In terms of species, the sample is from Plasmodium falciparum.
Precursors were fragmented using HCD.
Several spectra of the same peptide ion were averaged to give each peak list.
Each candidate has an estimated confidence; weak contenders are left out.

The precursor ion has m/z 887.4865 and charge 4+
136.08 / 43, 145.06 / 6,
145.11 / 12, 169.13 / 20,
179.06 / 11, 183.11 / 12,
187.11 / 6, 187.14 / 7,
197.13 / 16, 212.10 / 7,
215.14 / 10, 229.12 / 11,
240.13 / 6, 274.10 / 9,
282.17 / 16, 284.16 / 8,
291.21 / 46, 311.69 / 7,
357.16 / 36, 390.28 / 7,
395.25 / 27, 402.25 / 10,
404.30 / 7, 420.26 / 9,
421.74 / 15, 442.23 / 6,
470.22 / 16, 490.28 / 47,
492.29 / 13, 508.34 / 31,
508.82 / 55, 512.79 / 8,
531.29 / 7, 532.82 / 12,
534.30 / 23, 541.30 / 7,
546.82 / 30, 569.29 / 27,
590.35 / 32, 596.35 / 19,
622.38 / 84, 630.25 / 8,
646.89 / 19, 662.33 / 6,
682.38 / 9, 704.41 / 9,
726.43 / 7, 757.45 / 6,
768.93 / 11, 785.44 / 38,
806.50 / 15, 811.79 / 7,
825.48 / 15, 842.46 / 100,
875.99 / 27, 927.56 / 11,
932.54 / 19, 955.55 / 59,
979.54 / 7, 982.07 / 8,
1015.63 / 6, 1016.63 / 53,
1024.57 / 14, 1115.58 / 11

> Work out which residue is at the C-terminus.
It is lysine (K).

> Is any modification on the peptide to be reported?
Yes. Modification entry: an iTRAQ 4-plex tag on the N-terminus, carbamidomethylation on C8, an iTRAQ 4-plex tag on K24 and an iTRAQ 4-plex tag on K27.

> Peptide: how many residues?
27 residues long.

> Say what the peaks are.
Imm-Y 136.08
int(SG) 145.06
tag ion 145.11
int(PV-CO) 169.13
int(VS) 187.11
int(LT-CO) 187.14
int(PV) 197.13
int(LT) 215.14
int(EV) 229.12
int(SGE) 274.10
b1 282.17
int(PVS) 284.16
y1 291.21
b4^2+ 311.69
int(C[Carbamidomethyl]PV) 357.16
b2 395.25
y2-H2O 402.25
y2 420.26
b6^2+ 421.74
int(PVSGE) 470.22
b3 508.34
y6^2+ 508.82
y3 534.30
int(PVSGEV) 569.29
y7^2+ 590.35
b4 622.38
y8^2+ 646.89
y9^2+ 704.41
int(PIK[iTRAQ4plex]NE) 726.43
a5 757.45
y10^2+ 768.93
b5 785.44
y4 806.50
y11^2+ 825.48
b6 842.46
y12^2+ 875.99
a7 927.56
y13^2+ 932.54
b7 955.55
y14^2+ 982.07
y6 1016.63
b8 1115.58

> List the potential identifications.
[iTRAQ4plex]-HIINYGIC[Carbamidomethyl]PVSGEVLTLEDLYPIK[iTRAQ4plex]NEK[iTRAQ4plex]
Certainty: very high